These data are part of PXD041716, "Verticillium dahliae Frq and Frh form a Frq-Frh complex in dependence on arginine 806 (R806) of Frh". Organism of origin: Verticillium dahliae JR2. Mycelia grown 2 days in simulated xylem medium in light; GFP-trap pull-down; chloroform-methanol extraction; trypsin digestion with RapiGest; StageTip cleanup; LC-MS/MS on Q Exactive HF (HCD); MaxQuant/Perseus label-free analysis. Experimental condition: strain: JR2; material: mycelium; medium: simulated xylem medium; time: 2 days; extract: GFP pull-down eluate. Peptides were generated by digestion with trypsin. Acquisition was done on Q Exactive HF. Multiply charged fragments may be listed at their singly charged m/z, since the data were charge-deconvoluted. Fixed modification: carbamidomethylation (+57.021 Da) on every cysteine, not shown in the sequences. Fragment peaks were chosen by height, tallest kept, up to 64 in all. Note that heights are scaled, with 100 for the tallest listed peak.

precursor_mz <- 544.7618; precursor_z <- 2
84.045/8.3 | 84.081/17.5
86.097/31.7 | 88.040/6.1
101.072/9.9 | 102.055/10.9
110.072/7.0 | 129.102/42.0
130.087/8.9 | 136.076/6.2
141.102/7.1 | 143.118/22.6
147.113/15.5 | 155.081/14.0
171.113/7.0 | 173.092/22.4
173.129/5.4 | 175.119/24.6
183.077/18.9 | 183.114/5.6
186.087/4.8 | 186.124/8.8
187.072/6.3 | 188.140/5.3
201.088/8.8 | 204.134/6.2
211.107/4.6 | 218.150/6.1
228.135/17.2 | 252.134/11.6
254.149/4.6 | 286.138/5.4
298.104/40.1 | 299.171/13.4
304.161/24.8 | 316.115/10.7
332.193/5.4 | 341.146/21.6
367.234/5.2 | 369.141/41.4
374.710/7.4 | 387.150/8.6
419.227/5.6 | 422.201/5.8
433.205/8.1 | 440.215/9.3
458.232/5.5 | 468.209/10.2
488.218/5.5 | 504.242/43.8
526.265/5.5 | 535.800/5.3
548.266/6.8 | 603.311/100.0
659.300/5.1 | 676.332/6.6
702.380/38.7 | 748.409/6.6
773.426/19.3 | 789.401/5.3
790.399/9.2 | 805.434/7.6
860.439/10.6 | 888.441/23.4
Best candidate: EADAVVAEER
ID confidence: 90%
Also possible: -
Mods: none
Formula: C44H73N13O19
Matched intensity: 54%
Bonds covered: 8 of 9
Protein: DUF1682 domain-containing protein (BJF96_g9128, A0A2J8EDF4)
Protein positions: 381-390
Organism: Verticillium dahliae
Neutral mass: 1087.509 Da
Order taken from the database: E1-A2
Peak labels:
mz,ion
175.119,y1
304.161,y2
433.205,y3
504.242,y4
603.311,y5
702.380,y6
888.441,y8
201.088,b2
316.115,b3
387.150,b4
183.077,b2-H2O
298.104,b3-H2O
369.141,b4-H2O
468.209,b5-H2O
102.055,a1
173.092,a2
143.118,internal AV-CO
171.113,internal AV
187.072,internal AD
286.138,internal DAV
84.045,imm(E-H2O)
88.040,imm(D)